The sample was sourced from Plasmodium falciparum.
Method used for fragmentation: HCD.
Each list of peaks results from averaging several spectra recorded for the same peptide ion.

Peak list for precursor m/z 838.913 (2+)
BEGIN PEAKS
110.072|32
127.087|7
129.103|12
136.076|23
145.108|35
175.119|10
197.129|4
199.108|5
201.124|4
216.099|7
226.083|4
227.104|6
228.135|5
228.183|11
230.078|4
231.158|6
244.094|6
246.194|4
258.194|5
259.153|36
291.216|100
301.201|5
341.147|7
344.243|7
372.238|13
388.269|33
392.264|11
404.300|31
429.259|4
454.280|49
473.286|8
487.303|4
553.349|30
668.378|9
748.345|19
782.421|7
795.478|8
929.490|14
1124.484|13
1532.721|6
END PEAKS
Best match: [iTRAQ4plex]-NLTC[Carbamidomethyl]DFNDVYK[iTRAQ4plex] (prob. 99%)
Elemental formula: C68[13C]6H113N17[15N]2O23S
Calculated monoisotopic mass: 1675.8119 Da
From protein: Merozoite surface protein P12 (PF12, C6KSX0)
Protein positions: 28-38
Stretches of unproven order: C4-D5
Annotated peaks:
136.076	immonium Y
145.108	cleaved tag
230.078	int ND
231.158	a1
259.153	b1
291.216	y1
344.243	a2
372.238	b2
454.280	y2
473.286	b3
553.349	y3
668.378	y4
748.345	b5
782.421	y5
929.490	y6
1124.484	b8